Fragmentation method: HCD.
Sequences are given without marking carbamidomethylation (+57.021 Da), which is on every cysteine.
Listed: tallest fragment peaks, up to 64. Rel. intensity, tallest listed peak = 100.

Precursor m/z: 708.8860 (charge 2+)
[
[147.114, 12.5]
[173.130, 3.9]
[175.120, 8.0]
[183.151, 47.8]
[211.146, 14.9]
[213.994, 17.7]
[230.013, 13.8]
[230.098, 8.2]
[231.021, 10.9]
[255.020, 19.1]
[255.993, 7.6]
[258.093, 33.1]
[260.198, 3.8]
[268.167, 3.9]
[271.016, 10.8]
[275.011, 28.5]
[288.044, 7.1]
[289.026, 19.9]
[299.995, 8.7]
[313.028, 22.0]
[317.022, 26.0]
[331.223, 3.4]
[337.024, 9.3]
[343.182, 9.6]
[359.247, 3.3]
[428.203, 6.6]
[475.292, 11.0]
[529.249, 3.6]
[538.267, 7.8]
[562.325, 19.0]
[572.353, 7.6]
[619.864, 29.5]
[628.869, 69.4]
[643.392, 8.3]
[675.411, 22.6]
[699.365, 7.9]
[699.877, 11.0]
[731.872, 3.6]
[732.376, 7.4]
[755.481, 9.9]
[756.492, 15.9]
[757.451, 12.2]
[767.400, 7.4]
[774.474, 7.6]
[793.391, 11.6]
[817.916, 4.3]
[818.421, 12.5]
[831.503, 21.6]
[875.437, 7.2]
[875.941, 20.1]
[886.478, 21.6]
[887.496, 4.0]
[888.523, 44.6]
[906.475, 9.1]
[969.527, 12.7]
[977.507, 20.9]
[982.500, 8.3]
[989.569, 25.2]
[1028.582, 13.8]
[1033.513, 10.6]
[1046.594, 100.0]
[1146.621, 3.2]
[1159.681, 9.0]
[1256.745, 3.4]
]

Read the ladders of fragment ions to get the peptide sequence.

A neutral mass of 1415.757 Da follows from the precursor at m/z 708.8860 with charge 2+.

Take water plus a proton (19.018) as the start and read the y series from the C-terminus:
y1 147.114: +128.096 = K
y2 260.198: +113.084 = L/I
y4 475.292: +215.094 = perhaps N + T, or Q + S (order unknown)
y5 562.325: +87.033 = S
y6 675.411: +113.086 = L/I
y7 774.474: +99.063 = V
y8 831.503: +57.029 = G
y9 888.523: +57.020 = G
y10 989.569: +101.046 = T
y11 1046.594: +57.025 = G
y12 1159.681: +113.087 = L/I
y13 1256.745: +97.064 = P
How far from the last y ion to MH+? 160.02 = C(+57.02)

b ions, from the N-terminus, starting at a proton (1.007):
b2 258.093: +257.086 = perhaps C(+57.02) + P, or E + Q (order unknown)
b4 428.203: +170.110 = perhaps A + V, or G + L/I (order unknown)
b5 529.249: +101.046 = T

Together the steps give CPLGTGGVLS[215.094 Da]LK, with each open stretch written as its mass. Each L may be isoleucine.

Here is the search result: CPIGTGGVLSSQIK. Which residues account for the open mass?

The gap of 215.094 is SQ, calculated 215.091.
Its calculated mass is 1415.744 Da, and the precursor gives 1415.757.

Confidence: 99%
Peak assignments: 1046.59 -> y11, 628.87 -> y13++, 183.15 -> internal-PI-CO, 888.52 -> y9, 258.09 -> b2, 619.86 -> y13-H2O++, 989.57 -> y10, 675.41 -> y6, 831.50 -> y8, 562.33 -> y5, 211.15 -> internal-PI, 1028.58 -> y11-H2O, 147.11 -> y1, 757.45 -> y7-NH3, 475.29 -> y4, 699.88 -> p-H2O++, 343.18 -> a3, 1159.68 -> y12, 230.10 -> a2, 774.47 -> y7, 428.20 -> b4, 268.17 -> internal-PIG, 260.20 -> y2, 529.25 -> b5, 1256.75 -> y13